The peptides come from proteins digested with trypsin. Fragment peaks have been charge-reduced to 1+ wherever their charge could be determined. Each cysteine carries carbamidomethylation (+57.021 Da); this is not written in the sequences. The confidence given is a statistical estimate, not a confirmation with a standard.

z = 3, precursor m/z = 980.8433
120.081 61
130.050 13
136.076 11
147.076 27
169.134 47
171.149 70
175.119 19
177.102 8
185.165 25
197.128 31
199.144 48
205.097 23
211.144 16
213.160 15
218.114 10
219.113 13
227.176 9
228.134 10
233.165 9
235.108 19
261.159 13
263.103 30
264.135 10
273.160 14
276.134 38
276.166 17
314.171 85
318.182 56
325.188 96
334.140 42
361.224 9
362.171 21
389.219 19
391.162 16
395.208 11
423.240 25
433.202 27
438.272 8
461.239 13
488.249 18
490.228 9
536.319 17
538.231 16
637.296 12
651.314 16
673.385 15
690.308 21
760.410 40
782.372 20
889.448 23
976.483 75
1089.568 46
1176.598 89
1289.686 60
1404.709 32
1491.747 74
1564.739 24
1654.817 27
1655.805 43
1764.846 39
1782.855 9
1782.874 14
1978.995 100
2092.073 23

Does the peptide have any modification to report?
None to report.

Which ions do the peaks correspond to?
175.119 y1, 276.166 y2, 423.240 y3, 536.319 y4, 673.385 y5, 760.410 y6, 889.448 y7, 976.483 y8, 1089.568 y9, 1176.598 y10, 1289.686 y11, 1404.709 y12, 1491.747 y13, 1654.817 y14, 1782.874 y15, 1978.995 y17, 2092.073 y18, 199.144 b2, 314.171 b3, 461.239 b4, 1764.846 y15-H2O, 171.149 a2, 169.134 int(PV-CO), 177.102 int(GF-CO), 197.128 int(PV), 205.097 int(GF), 211.144 int(LP), 219.113 int(FA), 227.176 int(LL), 228.134 int(VQ), 233.165 int(FL-CO), 235.108 int(DF-CO), 261.159 int(FL), 263.103 int(DF), 276.134 int(FAG), 318.182 int(GFL), 325.188 int(PVQ), 334.140 int(DFA), 362.171 int(VDF), 389.219 int(AGFL), 391.162 int(DFAG), 438.272 int(LPVQ), 488.249 int(PVQY), 690.308 int(PVQYSD), 120.081 immonium F, 136.076 immonium Y

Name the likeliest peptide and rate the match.
VVDFAGFLLPVQYSDLSLSESHLFTR
Confidence: firm
Alternative assignments: nothing close

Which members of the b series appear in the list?
b2, b3 and b4.

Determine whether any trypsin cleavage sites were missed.
It has none.